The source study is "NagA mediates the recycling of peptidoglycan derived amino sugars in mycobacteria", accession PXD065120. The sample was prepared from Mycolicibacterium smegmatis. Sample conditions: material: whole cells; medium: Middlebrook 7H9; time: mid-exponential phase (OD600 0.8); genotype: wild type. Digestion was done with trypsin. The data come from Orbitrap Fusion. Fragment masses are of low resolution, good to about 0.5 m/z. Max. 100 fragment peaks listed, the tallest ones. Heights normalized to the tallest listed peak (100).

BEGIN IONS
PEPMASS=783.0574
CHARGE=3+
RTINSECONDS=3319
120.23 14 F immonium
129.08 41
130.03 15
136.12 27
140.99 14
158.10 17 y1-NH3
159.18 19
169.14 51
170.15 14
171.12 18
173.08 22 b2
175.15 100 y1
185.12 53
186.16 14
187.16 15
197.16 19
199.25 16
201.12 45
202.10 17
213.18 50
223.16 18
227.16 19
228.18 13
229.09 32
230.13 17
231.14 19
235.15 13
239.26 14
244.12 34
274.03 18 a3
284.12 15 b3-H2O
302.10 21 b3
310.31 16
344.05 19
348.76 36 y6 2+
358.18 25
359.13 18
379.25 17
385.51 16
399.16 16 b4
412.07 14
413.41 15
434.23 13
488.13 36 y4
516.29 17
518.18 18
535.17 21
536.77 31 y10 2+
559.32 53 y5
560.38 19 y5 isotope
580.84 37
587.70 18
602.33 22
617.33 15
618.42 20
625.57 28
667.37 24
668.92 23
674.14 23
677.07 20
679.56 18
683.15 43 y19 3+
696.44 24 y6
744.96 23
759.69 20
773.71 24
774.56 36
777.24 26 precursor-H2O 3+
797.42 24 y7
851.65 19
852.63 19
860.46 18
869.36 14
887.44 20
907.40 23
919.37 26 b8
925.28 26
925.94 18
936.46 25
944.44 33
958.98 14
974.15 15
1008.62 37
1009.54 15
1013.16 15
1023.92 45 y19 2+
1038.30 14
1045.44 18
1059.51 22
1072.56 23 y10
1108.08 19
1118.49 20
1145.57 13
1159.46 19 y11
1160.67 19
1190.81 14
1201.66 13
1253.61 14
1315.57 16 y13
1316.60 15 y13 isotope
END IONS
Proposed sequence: DGEPVFHHLGVSGFATHAVVDR
Match confidence: 99%
Also possible: none
Modifications: none
Formula: C105H155N31O31
Source protein: Zinc-type alcohol dehydrogenase (E subunit) AdhE (adhE1, I7F4P5)
Location: 132-153
Protein's organism: Mycolicibacterium smegmatis
Precursor neutral mass: 2346.150 Da
Order taken from the database: D1-G2, V5-H8, G10-V11, G13-A15, V19-D21